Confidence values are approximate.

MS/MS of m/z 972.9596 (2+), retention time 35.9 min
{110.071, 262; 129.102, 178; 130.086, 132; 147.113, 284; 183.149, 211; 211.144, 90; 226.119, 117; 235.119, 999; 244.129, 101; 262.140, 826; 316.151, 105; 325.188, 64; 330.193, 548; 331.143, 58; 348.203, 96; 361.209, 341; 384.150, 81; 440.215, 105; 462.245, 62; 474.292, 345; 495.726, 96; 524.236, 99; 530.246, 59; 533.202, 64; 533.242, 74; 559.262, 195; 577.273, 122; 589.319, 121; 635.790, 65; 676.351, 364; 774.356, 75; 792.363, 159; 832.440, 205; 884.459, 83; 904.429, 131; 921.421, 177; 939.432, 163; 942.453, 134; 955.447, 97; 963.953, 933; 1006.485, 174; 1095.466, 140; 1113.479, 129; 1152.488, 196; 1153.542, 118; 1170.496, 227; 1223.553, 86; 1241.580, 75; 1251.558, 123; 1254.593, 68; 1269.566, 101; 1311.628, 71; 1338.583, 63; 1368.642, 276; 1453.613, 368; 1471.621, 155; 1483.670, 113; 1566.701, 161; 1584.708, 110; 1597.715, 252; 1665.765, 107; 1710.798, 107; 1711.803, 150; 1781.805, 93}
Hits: {"HPINDGGTFC(pam)GVSDLVDK": 0.90}
Modified residues: propionamide on C10 | Monoisotopic mass: 1943.9047 Da | Precursor mass error: -0.0 ppm | Share of listed intensity explained: 89% | Bond coverage: 17 of 17 | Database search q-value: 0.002 | Neutral mass: 1943.905 Da | Order taken from the database: none
Peak assignments: 147.113 -> y1 +K, 262.140 -> y2 +D, 361.209 -> y3 +V, 474.292 -> y4 +L, 589.319 -> y5 +D, 676.351 -> y6 +S, 832.440 -> y8 +GV, 1006.485 -> y9 +C(pam), 1254.593 -> y11 +TF, 1311.628 -> y12 +G, 1368.642 -> y13 +G, 1483.670 -> y14 +D, 1597.715 -> y15 +N, 1710.798 -> y16 +I, 904.429 -> y17^2 +P, 235.119 -> b2 +HP, 348.203 -> b3 +I, 462.245 -> b4 +N, 577.273 -> b5 +D, 792.363 -> b8 +GGT, 939.432 -> b9 +F, 1113.479 -> b10 +C(pam), 1170.496 -> b11 +G, 1269.566 -> b12 +V, 1471.621 -> b14 +SD, 1584.708 -> b15 +L, 129.102 -> y1-H2O, 130.086 -> y1-NH3, 244.129 -> y2-H2O, 330.193 -> b3-H2O, 559.262 -> b5-H2O, 774.356 -> b8-H2O, 921.421 -> b9-H2O, 1095.466 -> b10-H2O, 1152.488 -> b11-H2O, 1251.558 -> b12-H2O, 1338.583 -> b13-H2O, 1453.613 -> b14-H2O, 1566.701 -> b15-H2O, 1665.765 -> b16-H2O, 1241.580 -> a12, 963.953 -> prec-H2O^2, 183.149 -> internal PI-CO, 211.144 -> internal PI, 316.151 -> internal SDL, 325.188 -> internal PIN, 331.143 -> internal C(pam)GV, 440.215 -> internal PIND, 110.071 -> Imm-H, 1711.803 -> y16 M+1

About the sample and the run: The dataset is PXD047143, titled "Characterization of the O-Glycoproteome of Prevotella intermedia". Biological source: Prevotella intermedia ATCC 25611 = DSM 20706. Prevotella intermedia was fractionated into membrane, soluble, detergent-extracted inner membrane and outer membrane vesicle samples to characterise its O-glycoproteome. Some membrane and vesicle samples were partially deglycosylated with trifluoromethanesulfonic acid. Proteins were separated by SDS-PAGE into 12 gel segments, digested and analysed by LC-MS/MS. Sample conditions: strain: ATCC 25611. Enzyme used for proteolysis: trypsin. Data were collected on Orbitrap Fusion Lumos.